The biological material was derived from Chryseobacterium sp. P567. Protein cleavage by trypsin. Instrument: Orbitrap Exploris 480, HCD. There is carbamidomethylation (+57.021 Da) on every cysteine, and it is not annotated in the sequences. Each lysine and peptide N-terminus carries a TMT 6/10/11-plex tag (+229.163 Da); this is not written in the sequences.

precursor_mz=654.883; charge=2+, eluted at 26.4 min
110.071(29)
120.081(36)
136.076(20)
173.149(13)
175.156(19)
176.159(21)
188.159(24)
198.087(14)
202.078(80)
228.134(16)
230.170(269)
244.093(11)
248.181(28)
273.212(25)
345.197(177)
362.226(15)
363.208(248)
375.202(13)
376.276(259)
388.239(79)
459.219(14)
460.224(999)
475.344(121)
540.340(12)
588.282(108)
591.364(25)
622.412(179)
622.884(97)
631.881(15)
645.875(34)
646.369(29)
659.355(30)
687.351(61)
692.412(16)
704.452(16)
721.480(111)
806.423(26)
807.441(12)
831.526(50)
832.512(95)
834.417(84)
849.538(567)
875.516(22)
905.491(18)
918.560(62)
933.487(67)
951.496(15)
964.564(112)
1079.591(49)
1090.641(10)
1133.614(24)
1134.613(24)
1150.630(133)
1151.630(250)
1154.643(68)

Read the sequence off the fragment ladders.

From precursor m/z 654.883 and charge 2+, the neutral mass comes to 1307.751 Da.

Starting from water plus a proton (19.018), the y series reads from the C-terminus:
y1 376.276: +357.258 = K(+229.16)
y2 475.344: +99.068 = V
y3 622.412: +147.068 = F
y4 721.480: +99.068 = V
y5 849.538: +128.058 = Q
y6 964.564: +115.026 = tentatively D
What remains between the final y ion and the whole peptide (MH+)? 344.19 = D with the terminal +229.16

The b series goes from the N-terminus, and its starting value is a proton (1.007):
b1 345.197: +344.190 = D with the terminal +229.16
b2 460.224: +115.027 = tentatively D
b3 588.282: +128.058 = Q
b4 687.351: +99.069 = V
b5 834.417: +147.066 = F
b6 933.487: +99.070 = V
End of the b ladder to MH+ - H2O: 357.26 = K(+229.16)

Putting the steps together: D[gap 115.027]QVFVK. This is not a full sequence.

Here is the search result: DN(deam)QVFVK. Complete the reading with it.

N(deam) weighs 115.027, for the gap of 115.027.
Total: 1307.749 Da calculated, 1307.751 Da from the precursor.

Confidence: 0.99
Fragment annotation: 120.081 = F immonium; 228.134 = internal QV; 230.170 = tag ion; 244.093 = internal N(deam)Q; 345.197 = b1; 375.202 = internal QVF; 376.276 = y1; 460.224 = b2; 475.344 = y2; 588.282 = b3; 622.412 = y3; 645.875 = prec-18^2; 646.369 = prec-17^2; 659.355 = a4; 687.351 = b4; 704.452 = y4-17; 721.480 = y4; 806.423 = a5; 832.512 = y5-17; 834.417 = b5; 849.538 = y5; 905.491 = a6; 933.487 = b6; 964.564 = y6